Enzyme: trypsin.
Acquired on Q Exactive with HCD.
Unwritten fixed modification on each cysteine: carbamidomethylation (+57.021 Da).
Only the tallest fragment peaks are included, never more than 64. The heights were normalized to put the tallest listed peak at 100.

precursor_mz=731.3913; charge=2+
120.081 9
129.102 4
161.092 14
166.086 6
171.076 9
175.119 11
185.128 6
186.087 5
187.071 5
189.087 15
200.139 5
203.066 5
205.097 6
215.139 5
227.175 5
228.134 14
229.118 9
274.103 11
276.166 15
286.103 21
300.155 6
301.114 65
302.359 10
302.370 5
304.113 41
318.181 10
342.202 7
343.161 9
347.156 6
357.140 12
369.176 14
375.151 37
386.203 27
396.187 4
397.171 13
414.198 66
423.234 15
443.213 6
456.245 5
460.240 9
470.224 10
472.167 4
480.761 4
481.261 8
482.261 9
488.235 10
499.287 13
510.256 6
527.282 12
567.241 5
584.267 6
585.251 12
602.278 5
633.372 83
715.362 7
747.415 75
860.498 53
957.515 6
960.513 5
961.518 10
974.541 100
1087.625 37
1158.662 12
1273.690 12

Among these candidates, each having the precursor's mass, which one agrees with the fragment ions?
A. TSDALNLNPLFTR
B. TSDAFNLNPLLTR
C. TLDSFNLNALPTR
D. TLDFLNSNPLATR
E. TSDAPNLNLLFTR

TSDALNLNPLFTR, labeled A.

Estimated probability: 0.99
Peak annotations: 175.119 y1 | 276.166 y2 | 423.234 y3 | 633.372 y5 | 747.415 y6 | 860.498 y7 | 974.541 y8 | 1087.625 y9 | 1158.662 y10 | 1273.690 y11 | 189.087 b2 | 304.113 b3 | 375.151 b4 | 488.235 b5 | 602.278 b6 | 715.362 b7 | 957.515 y8-NH3 | 171.076 b2-H2O | 286.103 b3-H2O | 357.140 b4-H2O | 470.224 b5-H2O | 584.267 b6-H2O | 585.251 b6-NH3 | 161.092 a2 | 347.156 a4 | 460.240 a5 | 185.128 internal-AL | 187.071 internal-DA | 200.139 internal-LN-CO | 203.066 internal-SD | 228.134 internal-LN | 274.103 internal-SDA | 300.155 internal-DAL | 414.198 internal-DALN | 120.081 imm F